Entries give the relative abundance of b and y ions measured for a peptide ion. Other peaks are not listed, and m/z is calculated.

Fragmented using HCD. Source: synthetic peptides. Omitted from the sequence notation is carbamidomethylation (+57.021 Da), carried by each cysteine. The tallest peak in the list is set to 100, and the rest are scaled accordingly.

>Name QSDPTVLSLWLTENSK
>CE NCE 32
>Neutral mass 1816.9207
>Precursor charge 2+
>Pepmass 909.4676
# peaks
1190.642 100.00 y10,
1077.557 89.99 y9,
877.441 74.02 y7,
578.278 68.02 y5,
691.362 54.98 y6,
1487.810 42.99 y13,
331.125 36.01 b3,
348.188 35.01 y3,
990.525 30.00 y8,
216.098 28.00 b2,
477.230 28.00 y4,
1289.710 22.00 y11,
628.294 18.99 b6,
234.145 15.00 y2,
147.113 12.00 y1,
1390.758 10.00 y12,
741.378 9.00 b7,
1602.837 9.00 y14,
744.409 7.00 y13++,
529.225 4.00 b5,
1689.869 2.00 y15

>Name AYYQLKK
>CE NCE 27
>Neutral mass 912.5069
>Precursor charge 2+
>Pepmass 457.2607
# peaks
679.414 100.00 y5,
421.742 27.00 y6++,
235.108 22.00 b2,
340.211 14.00 y5++,
516.350 14.00 y4,
842.477 13.00 y6,
147.113 11.00 y1,
388.292 10.00 y3,
275.208 8.00 y2,
526.230 4.00 b4,
398.171 3.00 b3,
639.314 3.00 b5

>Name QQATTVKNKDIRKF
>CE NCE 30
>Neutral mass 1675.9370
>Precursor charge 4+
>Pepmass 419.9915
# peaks
282.187 100.00 y4++,
524.817 35.01 y8++,
166.086 30.00 y1,
624.875 27.00 y10++,
574.351 20.00 y9++,
450.602 18.99 y11+++,
563.366 17.00 y4,
474.281 16.00 y12+++,
504.627 16.00 b13+++,
678.393 12.00 y5,
460.769 11.00 y7++,
416.919 10.00 y10+++,
675.399 9.00 y11++,
450.282 8.00 y3,
294.181 7.00 y2,
920.531 7.00 y7,
806.488 4.00 y6,
339.700 3.00 y5++,
383.236 3.00 y9+++,
403.748 3.00 y6++,
461.928 3.00 b12+++,
500.283 3.00 b9++,
710.917 3.00 y12++,
257.124 2.00 b2

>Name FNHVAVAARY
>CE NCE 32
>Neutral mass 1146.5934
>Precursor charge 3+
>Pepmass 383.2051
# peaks
480.257 100.00 y4,
399.178 52.00 b3,
409.219 37.99 y3,
579.325 25.00 y5,
569.283 24.00 b5,
650.362 22.00 y6,
498.246 18.01 b4,
749.430 12.00 y7,
338.182 6.00 y2,
182.081 5.00 y1,
290.166 4.00 y5++,
249.627 2.00 b4++,
443.748 2.00 y8++,
668.352 2.00 b6,
240.632 1.00 y4++

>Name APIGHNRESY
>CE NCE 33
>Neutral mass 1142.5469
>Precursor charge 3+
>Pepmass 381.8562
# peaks
862.380 100.00 y7,
431.694 62.99 y7++,
668.300 62.99 y5,
403.183 58.98 y6++,
488.236 40.99 y8++,
182.081 28.00 y1,
975.464 20.00 y8,
805.359 17.00 y6,
536.762 12.00 y9++,
554.257 12.00 y4,
269.113 7.00 y2,
169.097 6.00 b2